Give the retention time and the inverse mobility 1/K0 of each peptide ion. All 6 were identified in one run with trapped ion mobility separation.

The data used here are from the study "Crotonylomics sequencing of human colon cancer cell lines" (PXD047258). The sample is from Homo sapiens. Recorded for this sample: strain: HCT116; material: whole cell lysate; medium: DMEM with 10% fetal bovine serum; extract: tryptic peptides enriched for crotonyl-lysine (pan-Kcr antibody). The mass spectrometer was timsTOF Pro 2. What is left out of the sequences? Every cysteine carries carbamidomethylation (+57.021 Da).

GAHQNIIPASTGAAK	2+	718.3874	12.3	0.993
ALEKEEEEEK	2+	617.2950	6.3	0.929
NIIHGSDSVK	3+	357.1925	8.1	0.757
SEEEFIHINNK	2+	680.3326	20.6	0.978
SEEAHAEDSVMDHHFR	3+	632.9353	12.7	0.889
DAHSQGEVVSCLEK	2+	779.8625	17.0	1.020